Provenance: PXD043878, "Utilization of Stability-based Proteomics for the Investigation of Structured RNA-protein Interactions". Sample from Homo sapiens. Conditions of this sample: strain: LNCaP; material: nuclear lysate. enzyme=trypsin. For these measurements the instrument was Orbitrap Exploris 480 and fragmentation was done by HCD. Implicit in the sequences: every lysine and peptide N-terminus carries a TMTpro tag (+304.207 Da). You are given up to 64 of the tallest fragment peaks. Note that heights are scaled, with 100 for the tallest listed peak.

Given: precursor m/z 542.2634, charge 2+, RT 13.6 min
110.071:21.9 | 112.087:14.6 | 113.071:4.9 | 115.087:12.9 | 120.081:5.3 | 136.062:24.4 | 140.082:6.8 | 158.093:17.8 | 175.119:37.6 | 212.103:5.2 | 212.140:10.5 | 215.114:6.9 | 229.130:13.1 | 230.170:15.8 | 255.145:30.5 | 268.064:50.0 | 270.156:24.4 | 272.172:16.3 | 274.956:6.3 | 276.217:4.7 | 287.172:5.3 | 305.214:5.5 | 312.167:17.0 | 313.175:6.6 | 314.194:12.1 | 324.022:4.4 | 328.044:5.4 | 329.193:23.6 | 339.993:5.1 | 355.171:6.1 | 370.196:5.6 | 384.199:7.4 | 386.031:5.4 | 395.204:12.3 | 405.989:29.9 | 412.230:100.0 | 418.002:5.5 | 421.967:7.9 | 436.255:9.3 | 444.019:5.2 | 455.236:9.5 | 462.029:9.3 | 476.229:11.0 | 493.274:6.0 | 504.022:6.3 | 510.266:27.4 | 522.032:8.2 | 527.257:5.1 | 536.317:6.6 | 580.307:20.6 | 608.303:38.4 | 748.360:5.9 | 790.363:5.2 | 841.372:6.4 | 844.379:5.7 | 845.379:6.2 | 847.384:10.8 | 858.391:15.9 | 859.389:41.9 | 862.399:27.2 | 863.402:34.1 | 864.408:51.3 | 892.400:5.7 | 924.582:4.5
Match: MGDM[+15.9949]GPR [99%]
Chemical formula: C37[13C]7H75N11[15N]2O14S2 | Share of listed intensity explained: 40% | Cleavages seen: 6 of 6 | From protein: Paraspeckle component 1 (PSPC1, Q8WXF1) | Protein positions: 393-399 | Species: Homo sapiens | Neutral mass: 1082.512 Da | Residues the ladder does not order: none
What each peak is:
110.071:21.9 (?) | 112.087:14.6 (imm. R-NH3) | 113.071:4.9 (?) | 115.087:12.9 (?) | 120.081:5.3 (?) | 136.062:24.4 (?) | 140.082:6.8 (?) | 158.093:17.8 (y_1-NH3) | 175.119:37.6 (y_1) | 212.103:5.2 (?) | 212.140:10.5 (?) | 215.114:6.9 (?) | 229.130:13.1 (?) | 230.170:15.8 (?) | 255.145:30.5 (y_2-NH3) | 268.064:50.0 (?) | 270.156:24.4 (?) | 272.172:16.3 (y_2) | 274.956:6.3 (?) | 276.217:4.7 (?) | 287.172:5.3 (?) | 305.214:5.5 (intact tag) | 312.167:17.0 (y_3-NH3) | 313.175:6.6 (?) | 314.194:12.1 (?) | 324.022:4.4 (?) | 328.044:5.4 (?) | 329.193:23.6 (y_3) | 339.993:5.1 (?) | 355.171:6.1 (?) | 370.196:5.6 (?) | 384.199:7.4 (?) | 386.031:5.4 (?) | 395.204:12.3 (?) | 405.989:29.9 (?) | 412.230:100.0 (y_4-CH4SO) | 418.002:5.5 (?) | 421.967:7.9 (?) | 436.255:9.3 (b_1) | 444.019:5.2 (?) | 455.236:9.5 (?) | 462.029:9.3 (?) | 476.229:11.0 (y_4) | 493.274:6.0 (b_2) | 504.022:6.3 (?) | 510.266:27.4 (parent-CH4SO^2) | 522.032:8.2 (?) | 527.257:5.1 (y_5-CH4SO) | 536.317:6.6 (?) | 580.307:20.6 (a_3) | 608.303:38.4 (b_3) | 748.360:5.9 (b_5-CH4SO) | 790.363:5.2 (?) | 841.372:6.4 (?) | 844.379:5.7 (?) | 845.379:6.2 (?) | 847.384:10.8 (?) | 858.391:15.9 (?) | 859.389:41.9 (?) | 862.399:27.2 (?) | 863.402:34.1 (?) | 864.408:51.3 (?) | 892.400:5.7 (?) | 924.582:4.5 (?)